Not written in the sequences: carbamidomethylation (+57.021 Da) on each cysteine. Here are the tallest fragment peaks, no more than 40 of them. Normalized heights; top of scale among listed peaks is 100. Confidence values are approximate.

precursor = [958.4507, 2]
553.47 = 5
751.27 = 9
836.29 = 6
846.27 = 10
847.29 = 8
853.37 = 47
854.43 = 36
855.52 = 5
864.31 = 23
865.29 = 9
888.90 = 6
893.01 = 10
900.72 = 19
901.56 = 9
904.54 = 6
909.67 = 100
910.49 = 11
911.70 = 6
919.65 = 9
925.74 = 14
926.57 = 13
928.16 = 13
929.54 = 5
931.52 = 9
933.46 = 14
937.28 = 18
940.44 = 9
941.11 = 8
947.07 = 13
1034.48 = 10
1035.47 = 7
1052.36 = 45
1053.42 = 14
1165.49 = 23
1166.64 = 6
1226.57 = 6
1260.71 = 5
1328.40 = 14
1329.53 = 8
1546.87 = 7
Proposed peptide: GPASQFYITPNTSLS(+79.97)PR (moderate, 70%); else GPASQFYITPNTS(+79.97)LSPR (very weak, 20%); else GPASQFYITPNT(+79.97)SLSPR (very weak, 5%)
Too few site-determining ions to place the modification firmly.
Protein: YLP motif-containing protein 1 (Ylpm1, D3YWX2) | Organism: Mus musculus | Neutral mass: 1914.887 Da
Peak identities, assuming the first:
| m/z | ion |
|---|---|
| 751.27 | b_7 |
| 846.27 | b_8-H2O or y_14²⁺ |
| 853.37 | y_8-H3PO4 |
| 864.31 | b_8 |
| 865.29 | b_8 13C |
| 909.67 | p-H3PO4²⁺ |
| 1034.48 | a_10 or y_9-H2O |
| 1052.36 | y_9 |
| 1053.42 | y_9 13C |
| 1165.49 | y_10 |
| 1166.64 | y_10 13C |
| 1328.40 | y_11 |
| 1329.53 | y_11 13C |
| 1546.87 | b_15-H3PO4 |

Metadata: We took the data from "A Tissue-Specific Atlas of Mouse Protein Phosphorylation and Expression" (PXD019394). Sample origin: Mus musculus. The digestion used trypsin. Data were collected with CID fragmentation on LTQ Orbitrap. Fragment masses are of low resolution, good to about 0.5 m/z.